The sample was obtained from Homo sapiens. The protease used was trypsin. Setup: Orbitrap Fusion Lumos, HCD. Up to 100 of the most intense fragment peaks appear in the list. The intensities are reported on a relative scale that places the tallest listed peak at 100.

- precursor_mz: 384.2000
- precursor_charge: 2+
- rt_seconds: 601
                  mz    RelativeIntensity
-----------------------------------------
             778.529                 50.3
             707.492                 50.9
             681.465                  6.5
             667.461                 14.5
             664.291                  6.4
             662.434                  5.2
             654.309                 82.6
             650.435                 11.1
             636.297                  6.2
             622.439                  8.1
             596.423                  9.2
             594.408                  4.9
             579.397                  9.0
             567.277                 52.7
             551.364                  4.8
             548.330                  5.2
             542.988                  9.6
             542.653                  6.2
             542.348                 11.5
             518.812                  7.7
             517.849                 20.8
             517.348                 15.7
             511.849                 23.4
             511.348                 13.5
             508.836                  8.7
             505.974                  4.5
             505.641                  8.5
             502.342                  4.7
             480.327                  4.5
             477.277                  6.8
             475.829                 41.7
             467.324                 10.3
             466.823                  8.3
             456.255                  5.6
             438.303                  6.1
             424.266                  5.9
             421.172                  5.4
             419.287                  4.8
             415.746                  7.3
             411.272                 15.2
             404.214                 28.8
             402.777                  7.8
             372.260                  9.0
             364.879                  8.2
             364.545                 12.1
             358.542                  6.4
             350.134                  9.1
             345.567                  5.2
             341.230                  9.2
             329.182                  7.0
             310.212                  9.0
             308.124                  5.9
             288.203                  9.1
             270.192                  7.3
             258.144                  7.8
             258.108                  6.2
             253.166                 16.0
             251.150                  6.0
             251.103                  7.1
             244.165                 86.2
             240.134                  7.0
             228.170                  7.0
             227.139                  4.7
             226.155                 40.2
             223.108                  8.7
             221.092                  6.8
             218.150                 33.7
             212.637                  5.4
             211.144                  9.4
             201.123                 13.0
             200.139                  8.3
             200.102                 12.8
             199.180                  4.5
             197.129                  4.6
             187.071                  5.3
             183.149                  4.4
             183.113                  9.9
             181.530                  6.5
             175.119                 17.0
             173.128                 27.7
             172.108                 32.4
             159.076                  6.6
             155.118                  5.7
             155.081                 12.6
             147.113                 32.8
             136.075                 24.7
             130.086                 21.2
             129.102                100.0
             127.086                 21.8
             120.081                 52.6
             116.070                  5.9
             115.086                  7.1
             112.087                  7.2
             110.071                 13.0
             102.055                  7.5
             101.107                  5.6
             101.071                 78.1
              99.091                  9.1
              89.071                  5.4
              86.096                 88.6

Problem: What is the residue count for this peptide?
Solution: 7 residues in total.

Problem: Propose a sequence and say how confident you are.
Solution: LSYGEAK [0.99]

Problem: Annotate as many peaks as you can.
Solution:
* 86.096 = Imm-L/I
* 101.107 = Imm-K
* 102.055 = Imm-E
* 129.102 = y1-H2O
* 130.086 = y1-NH3
* 136.075 = Imm-Y
* 147.113 = y1
* 173.128 = a2
* 183.113 = b2-H2O
* 200.139 = y2-H2O
* 201.123 = b2
* 218.150 = y2
* 258.108 = int(GEA)
* 308.124 = int(SYG)
* 329.182 = y3-H2O
* 350.134 = int(YGE)
* 404.214 = y4
* 421.172 = int(YGEA)
* 567.277 = y5
* 636.297 = y6-H2O
* 654.309 = y6

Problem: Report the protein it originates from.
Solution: Double-stranded RNA-specific adenosine deaminase (ADAR, P55265), residues 1180 to 1186.

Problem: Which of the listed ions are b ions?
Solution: b2.

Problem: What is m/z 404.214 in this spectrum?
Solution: m/z 404.214 is due to y4, that is, the last 4 residues (GEAK), charge 1+.